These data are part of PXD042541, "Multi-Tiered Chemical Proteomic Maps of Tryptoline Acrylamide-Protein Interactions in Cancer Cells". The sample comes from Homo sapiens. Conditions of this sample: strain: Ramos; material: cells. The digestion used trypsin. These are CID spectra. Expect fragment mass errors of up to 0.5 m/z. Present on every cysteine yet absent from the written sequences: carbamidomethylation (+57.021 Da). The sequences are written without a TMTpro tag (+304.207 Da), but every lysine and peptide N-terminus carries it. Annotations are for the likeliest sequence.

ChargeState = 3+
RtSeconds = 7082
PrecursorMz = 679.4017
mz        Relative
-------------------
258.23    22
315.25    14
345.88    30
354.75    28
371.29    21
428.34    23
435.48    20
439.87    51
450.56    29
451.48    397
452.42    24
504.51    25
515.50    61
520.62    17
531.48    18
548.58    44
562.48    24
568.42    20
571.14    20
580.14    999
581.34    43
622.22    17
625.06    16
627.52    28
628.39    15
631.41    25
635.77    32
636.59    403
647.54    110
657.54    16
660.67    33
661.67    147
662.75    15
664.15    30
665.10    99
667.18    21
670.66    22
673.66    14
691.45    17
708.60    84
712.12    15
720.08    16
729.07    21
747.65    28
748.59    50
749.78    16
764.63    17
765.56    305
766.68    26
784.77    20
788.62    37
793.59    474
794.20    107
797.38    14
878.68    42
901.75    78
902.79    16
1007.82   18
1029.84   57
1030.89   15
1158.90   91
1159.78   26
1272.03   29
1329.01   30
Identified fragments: 451.48 -> y1, 708.60 -> y3, 765.56 -> y4, 878.68 -> y5, 439.87 -> y5^2, 1007.82 -> y6, 504.51 -> y6^2, 660.67 -> b3, 788.62 -> b4, 901.75 -> b5, 1029.84 -> b6, 515.50 -> b6^2, 1158.90 -> b7, 580.14 -> b7^2, 1272.03 -> b8, 636.59 -> b8^2, 1329.01 -> b9, 665.10 -> b9^2, 729.07 -> b10^2, 793.59 -> b11^2, 562.48 -> y2-H2O, 747.65 -> y4-H2O, 748.59 -> y4-NH3, 571.14 -> b7-H2O^2, 627.52 -> b8-H2O^2, 452.42 -> y1 isotope, 749.78 -> y4-NH3 isotope, 766.68 -> y4 isotope, 902.79 -> b5 isotope, 1030.89 -> b6 isotope, 1159.78 -> b7 isotope
Likeliest peptide: LLEQLQEIGQEK (near certain, 99%)
Formula: C78[13C]14H156N18[15N]4O28
Theoretical neutral mass: 2035.1811 Da
Share of listed intensity explained: 78%
Bond coverage: 9 of 11
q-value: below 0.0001
Protein's organism: Homo sapiens
Observed mass: 2035.183 Da